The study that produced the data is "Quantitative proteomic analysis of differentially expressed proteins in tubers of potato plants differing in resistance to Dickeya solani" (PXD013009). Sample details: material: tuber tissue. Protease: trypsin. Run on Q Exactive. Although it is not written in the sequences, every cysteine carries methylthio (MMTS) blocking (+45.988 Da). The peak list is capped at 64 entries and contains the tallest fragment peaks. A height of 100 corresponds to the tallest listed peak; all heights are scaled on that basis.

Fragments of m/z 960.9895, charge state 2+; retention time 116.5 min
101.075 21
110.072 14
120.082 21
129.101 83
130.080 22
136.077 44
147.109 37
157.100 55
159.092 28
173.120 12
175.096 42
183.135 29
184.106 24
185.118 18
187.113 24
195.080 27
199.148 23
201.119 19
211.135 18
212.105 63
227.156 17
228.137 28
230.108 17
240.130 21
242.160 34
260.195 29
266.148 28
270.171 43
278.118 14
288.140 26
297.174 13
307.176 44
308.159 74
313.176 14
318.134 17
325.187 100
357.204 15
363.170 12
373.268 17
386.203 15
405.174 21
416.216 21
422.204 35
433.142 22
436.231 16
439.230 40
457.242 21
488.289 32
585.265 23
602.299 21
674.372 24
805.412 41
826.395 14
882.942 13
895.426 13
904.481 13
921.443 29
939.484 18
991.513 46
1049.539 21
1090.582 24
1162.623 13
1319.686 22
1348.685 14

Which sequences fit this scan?
NPLNYTQVSVMADDILK (almost certain)

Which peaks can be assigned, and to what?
{"129.10": "y1-H2O", "136.08": "imm Y", "184.11": "a2", "212.11": "b2", "260.20": "y2", "307.18": "b3-H2O", "308.16": "b3-NH3", "325.19": "b3", "416.22": "TQVS internal", "422.20": "b4-NH3", "433.14": "MADD internal", "439.23": "b4", "585.27": "b5-NH3", "602.30": "b5", "674.37": "y6", "805.41": "y7", "904.48": "y8", "991.51": "y9", "1090.58": "y10", "1319.69": "y12"}

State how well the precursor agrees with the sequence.
The theoretical value, m/z 960.9904, yields a relative error of -0.9 ppm.

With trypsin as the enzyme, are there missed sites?
Missed sites: 0.